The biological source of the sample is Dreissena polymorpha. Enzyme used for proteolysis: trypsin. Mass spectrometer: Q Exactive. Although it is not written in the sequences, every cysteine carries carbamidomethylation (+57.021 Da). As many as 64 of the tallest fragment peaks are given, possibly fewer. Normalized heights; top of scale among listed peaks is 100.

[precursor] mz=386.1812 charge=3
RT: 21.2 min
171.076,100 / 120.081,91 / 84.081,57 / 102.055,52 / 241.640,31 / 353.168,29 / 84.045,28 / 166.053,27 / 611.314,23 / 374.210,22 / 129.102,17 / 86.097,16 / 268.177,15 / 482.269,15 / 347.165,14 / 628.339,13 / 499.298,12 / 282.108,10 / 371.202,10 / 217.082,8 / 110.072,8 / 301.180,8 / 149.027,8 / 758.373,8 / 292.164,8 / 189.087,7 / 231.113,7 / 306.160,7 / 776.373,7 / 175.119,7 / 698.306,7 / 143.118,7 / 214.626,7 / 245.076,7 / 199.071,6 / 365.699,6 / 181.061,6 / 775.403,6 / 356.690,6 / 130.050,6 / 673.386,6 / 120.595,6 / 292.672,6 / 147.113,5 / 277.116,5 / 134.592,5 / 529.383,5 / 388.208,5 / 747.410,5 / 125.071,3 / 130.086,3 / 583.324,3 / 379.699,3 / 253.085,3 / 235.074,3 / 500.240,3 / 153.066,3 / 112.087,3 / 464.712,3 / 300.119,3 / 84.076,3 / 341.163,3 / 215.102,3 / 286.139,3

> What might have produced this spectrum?
KRVDEFESM(ox), near certain, 99%

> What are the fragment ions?
y1 = 166.053, y2 = 253.085, b4 = 499.298, b5 = 628.339, b6 = 775.403, b6++ = 388.208, y2-CH4SO = 189.087, y2-H2O = 235.074, b2-NH3 = 268.177, b2-NH3++ = 134.592, b4-NH3 = 482.269, b4-NH3++ = 241.640, b5-NH3 = 611.314, b5-NH3++ = 306.160, a6 = 747.410, internal RVD = 371.202, imm(E-H2O) = 84.045, imm(K-NH3) = 84.081, imm(E) = 102.055, imm(R-NH3) = 112.087, imm(F) = 120.081

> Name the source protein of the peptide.
FERM domain-containing protein (DPMN_055454, A0A9D4CQT9), residues 558 to 566.

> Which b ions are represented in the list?
b4, b5 and b6.

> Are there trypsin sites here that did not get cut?
Missed cleavage count: 2; located after K1 and R2.